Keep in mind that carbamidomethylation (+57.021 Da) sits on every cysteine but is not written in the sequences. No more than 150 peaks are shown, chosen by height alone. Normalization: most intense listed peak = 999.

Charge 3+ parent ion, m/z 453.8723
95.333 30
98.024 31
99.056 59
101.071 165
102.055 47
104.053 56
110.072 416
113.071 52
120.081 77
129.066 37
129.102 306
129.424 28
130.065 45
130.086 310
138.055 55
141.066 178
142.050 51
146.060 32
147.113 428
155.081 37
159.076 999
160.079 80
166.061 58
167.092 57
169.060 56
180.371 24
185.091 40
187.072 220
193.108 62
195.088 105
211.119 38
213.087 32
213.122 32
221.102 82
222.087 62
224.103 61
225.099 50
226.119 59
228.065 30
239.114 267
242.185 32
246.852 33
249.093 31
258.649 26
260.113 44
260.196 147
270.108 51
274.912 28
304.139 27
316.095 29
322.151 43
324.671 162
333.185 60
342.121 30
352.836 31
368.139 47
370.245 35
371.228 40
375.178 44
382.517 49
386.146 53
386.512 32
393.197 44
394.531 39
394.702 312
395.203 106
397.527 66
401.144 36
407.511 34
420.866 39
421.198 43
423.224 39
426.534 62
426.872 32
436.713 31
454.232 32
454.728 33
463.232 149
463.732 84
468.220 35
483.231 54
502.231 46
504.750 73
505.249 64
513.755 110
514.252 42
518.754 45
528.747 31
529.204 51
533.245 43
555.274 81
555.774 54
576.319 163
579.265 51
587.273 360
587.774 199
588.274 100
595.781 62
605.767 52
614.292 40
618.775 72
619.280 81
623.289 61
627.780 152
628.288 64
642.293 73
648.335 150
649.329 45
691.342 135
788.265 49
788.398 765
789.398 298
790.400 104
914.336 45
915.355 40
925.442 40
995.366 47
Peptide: DAM(ox)THPDGMQIK
Conf.: 99%
Runners-up: n/a
Theoretical neutral mass: 1358.5959 Da | Backbone bonds with an ion: 8 of 11 | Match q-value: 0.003 | Precursor neutral mass: 1358.595 Da | Termini: one end was not made by the enzyme | Residues whose order the peaks leave open: D1-A2, G8-Q10
Fragment assignments: Q immonium = 101.07; M immonium = 104.05; H immonium = 110.07; y1-H2O = 129.10; y1-NH3 = 130.09; y1 = 147.11; a2 = 159.08; a2 13C = 160.08; b2-H2O = 169.06; int(PD-CO) = 185.09; b2 = 187.07; int(TH-CO) = 211.12; int(PD) = 213.09; int(TH-H2O) = 221.10; int(TH) = 239.11; y2-H2O = 242.19; y2 = 260.20; b3-CH4SO = 270.11; b3-H2O = 316.10; y3-H2O = 370.25; y3-NH3 = 371.23; y7++ = 394.70; y7++ 13C = 395.20; y8++ = 463.23; y8++ 13C = 463.73; y9-H2O++ = 504.75; y9-H2O++ 13C = 505.25; y9++ = 513.76; int(PDGMQ) = 529.20; y10-CH4SO++ = 555.27; y10-CH4SO++ 13C = 555.77; y5 = 576.32; y10++ = 587.27; y10++ 13C = 587.77; y10++ 13C2 = 588.27; int(PDGMQI) = 642.29; y6 = 691.34; y7 = 788.40; y7 13C = 789.40; y7 13C2 = 790.40

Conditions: Protease: trypsin. For these measurements the instrument was Q Exactive and fragmentation was done by HCD.